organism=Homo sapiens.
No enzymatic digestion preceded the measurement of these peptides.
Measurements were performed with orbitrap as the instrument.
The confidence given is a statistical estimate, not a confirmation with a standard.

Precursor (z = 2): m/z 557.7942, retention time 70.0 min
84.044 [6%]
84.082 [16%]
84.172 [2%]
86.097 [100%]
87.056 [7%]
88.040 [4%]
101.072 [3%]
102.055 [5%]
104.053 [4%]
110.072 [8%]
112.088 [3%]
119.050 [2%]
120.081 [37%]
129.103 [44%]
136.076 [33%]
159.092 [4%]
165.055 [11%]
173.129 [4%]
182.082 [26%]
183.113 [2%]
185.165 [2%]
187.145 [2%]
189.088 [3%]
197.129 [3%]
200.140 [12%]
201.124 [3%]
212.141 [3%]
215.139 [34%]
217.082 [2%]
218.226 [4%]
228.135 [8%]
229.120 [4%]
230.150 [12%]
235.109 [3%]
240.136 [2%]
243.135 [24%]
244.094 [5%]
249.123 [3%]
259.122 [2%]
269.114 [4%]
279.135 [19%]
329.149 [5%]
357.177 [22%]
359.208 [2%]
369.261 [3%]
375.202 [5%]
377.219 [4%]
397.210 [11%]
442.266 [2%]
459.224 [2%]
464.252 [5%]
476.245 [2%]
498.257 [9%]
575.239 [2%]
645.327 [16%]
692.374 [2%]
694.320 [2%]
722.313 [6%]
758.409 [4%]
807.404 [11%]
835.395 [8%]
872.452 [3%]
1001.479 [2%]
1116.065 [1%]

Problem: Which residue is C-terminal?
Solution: Residue: tyrosine (Y).

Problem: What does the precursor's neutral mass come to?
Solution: The calculation (m/z − 1.00728) × 2 returns 1113.574 Da.

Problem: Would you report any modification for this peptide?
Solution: The answer is no.

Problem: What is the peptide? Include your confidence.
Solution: {"LENIFTKSY": "secure, 99%"}

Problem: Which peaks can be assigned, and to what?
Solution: 84.04 immonium E-H2O, 84.08 immonium K-NH3, 86.10 immonium L/I, 87.06 immonium N, 102.06 immonium E, 120.08 immonium F, 136.08 immonium Y, 182.08 y1, 200.14 int(NI-CO), 212.14 int(TK-H2O), 215.14 a2, 228.14 int(NI), 230.15 int(TK), 243.14 b2, 244.09 int(EN), 249.12 int(FT), 269.11 y2, 357.18 b3, 359.21 int(FTK-H2O), 375.20 int(NIF), 377.22 int(FTK), 397.21 y3, 464.25 int(FTKS), 498.26 y4, 645.33 y5, 758.41 y6, 872.45 y7

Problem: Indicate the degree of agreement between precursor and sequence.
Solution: Using the theoretical m/z of 557.7926, one obtains an error of +2.9 ppm.

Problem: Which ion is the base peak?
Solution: Ion: immonium L/I. m/z: 86.097. Corresponds to the immonium ion of leucine or isoleucine.

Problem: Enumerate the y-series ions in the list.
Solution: y1, y2, y3, y4, y5, y6 and y7.